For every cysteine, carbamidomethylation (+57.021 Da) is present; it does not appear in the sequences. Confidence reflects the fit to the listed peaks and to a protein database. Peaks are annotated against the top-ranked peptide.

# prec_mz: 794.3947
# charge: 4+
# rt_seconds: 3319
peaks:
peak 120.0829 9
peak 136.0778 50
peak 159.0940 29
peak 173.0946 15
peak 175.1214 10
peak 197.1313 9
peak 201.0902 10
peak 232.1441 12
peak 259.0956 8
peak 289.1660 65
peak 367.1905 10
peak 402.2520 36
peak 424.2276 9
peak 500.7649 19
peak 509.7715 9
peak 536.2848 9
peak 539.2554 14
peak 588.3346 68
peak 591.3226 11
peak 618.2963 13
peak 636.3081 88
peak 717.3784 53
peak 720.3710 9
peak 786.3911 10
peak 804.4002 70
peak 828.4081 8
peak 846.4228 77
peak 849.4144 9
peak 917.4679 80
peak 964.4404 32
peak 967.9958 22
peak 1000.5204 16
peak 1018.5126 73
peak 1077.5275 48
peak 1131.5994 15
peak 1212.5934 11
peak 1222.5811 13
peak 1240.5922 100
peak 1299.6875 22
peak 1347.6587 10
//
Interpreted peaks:
imm F 120.0829
imm Y 136.0778
imm W 159.0940
int TA 173.0946
y1 175.1214
int AE 201.0902
y2 232.1441
int Q[Deamidated]E 259.0956
y3 289.1660
y4 402.2520
int PPTAG 424.2276
int PTAGPD 539.2554
y5 588.3346
b5 591.3226
y6 717.3784
b6 720.3710
y7-H2O 828.4081
y7 846.4228
b7 849.4144
y8 917.4679
b8 964.4404
y19(2+) 967.9958
y9 1018.5126
b9 1077.5275
y10 1131.5994
a10 1212.5934
b10-H2O 1222.5811
b10 1240.5922
y12 1299.6875
Proposed peptide: KSDLFQ[Deamidated]EDLYPPTAGPDPALTAEEWLGGR
Estimated confidence: 0.99
Monoisotopic mass: 3173.5193 Da
Error: +9.6 ppm
Intensity explained: 78%
Source protein: Coronin-1A (CORO1A, P31146)
Position in protein: 355-383
Species: Homo sapiens
Neutral mass: 3173.550 Da
Order not fixed by the main ion series: K1-F5, P11-D17, P18-A19

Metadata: Sample from Homo sapiens. Digested with trypsin. Frag. method: HCD.